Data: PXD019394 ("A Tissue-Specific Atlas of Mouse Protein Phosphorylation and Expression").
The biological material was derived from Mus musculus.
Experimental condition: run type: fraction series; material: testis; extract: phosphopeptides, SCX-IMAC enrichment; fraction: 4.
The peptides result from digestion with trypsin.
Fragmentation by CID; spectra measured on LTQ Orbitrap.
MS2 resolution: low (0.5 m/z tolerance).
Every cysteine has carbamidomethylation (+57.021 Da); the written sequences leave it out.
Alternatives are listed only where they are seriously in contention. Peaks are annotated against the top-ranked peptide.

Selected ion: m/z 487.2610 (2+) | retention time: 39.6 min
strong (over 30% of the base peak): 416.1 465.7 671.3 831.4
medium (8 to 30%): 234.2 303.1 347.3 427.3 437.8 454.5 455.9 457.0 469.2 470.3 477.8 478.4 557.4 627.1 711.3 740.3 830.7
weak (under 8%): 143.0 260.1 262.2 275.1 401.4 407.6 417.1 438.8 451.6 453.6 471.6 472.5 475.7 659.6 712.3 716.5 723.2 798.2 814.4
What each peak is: 234.2 [y2], 347.3 [y3], 557.4 [y5], 671.3 [y6], 831.4 [y7], 416.1 [y7(2+)], 143.0 [b1], 303.1 [b2], 627.1 [b5], 740.3 [b6], 814.4 [y7-NH3], 723.2 [b6-NH3], 275.1 [a2], 478.4 [precursor-H2O(2+)]
Best hit: [Carbamyl]-VCNPIISK (confidence 0.85)
Modifications: carbamylation on the N-terminus | Chemical formula: C41H72N12O13S | Bond coverage: 5 of 7 | Measured neutral mass: 972.507 Da | Residues whose order the peaks leave open: P4-I5, S7-K8